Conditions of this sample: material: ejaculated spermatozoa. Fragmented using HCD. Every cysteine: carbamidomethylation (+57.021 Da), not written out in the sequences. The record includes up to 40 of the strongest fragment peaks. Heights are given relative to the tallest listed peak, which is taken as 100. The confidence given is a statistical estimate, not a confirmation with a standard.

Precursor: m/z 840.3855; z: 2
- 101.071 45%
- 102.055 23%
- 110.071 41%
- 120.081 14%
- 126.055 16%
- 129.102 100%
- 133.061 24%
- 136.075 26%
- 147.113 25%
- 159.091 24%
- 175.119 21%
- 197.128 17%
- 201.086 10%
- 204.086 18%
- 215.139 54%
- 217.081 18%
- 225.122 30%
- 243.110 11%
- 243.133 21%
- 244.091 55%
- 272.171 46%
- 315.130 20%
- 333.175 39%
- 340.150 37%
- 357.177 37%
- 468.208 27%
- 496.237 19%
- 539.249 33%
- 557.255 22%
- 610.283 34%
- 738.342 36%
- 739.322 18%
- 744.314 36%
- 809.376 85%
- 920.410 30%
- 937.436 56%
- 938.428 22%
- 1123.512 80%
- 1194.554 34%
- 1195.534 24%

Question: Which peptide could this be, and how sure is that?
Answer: ELDQAWQAQNYGEK
Estimated probability: 99%

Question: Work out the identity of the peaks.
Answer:
  129.102 y1-H2O
  809.376 y7
  1123.512 y9
  937.436 y8
  244.091 DQ internal
  215.139 a2
  101.071 imm Q
  333.175 y3
  340.150 b3-H2O
  357.177 LDQ internal
  738.342 y6
  1194.554 y10
  610.283 y5
  539.249 b5-H2O
  920.410 y8-NH3
  225.122 b2-H2O
  468.208 b4-H2O
  136.075 imm Y
  147.113 y1
  159.091 imm W
  102.055 a1
  557.255 b5
  243.133 b2
  315.130 DQA internal
  496.237 y4
  243.110 QN internal